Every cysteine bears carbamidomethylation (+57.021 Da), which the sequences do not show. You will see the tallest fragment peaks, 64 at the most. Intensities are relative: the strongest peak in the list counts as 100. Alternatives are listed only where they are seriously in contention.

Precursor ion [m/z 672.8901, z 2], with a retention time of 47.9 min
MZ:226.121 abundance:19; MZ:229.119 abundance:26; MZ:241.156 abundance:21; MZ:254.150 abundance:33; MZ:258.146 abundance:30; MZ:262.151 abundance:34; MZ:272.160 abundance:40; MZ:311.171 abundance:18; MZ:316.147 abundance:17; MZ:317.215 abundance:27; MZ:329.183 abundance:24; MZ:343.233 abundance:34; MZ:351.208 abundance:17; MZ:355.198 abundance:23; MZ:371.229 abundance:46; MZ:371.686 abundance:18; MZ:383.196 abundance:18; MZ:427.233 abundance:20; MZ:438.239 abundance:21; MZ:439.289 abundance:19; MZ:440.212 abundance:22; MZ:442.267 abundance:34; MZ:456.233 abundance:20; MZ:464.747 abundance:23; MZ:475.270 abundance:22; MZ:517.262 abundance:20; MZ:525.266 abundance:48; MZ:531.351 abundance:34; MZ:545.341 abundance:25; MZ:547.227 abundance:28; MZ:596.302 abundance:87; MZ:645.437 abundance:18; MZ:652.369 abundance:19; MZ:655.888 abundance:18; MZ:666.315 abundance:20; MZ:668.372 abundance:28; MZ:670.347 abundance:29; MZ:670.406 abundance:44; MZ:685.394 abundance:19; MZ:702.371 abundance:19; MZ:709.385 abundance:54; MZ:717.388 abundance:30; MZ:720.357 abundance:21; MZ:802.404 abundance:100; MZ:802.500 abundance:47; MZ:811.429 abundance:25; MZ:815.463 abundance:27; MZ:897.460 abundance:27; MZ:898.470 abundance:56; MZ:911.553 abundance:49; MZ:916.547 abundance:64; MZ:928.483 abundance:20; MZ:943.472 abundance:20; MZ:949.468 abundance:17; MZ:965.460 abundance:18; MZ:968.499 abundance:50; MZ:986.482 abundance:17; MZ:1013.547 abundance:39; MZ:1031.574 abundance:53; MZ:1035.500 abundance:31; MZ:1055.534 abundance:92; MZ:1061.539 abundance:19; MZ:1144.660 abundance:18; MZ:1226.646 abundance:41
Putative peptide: LSIDNGTLTIVAK - confident, 99%
Modifications: none
Precursor mass error: -0.3 ppm
Bond coverage: 6 of 12
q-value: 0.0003
Observed mass: 1343.766 Da
Order taken from the database: L1-S2, G6-L8, T9-I10, V11-K13
Peak identities: y(3) at 317.215; y(5) at 531.351; y(8) at 802.500; y(9) at 916.547; y(10) at 1031.574; y(11) at 1144.660; b(5)-H2O at 525.266

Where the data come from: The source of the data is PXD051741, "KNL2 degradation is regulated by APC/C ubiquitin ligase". This one is from Arabidopsis thaliana. Recorded for this sample: extract: IgG bead affinity purification, in-gel tryptic digest. Peptides were produced with trypsin as the protease. Which instrument? maXis.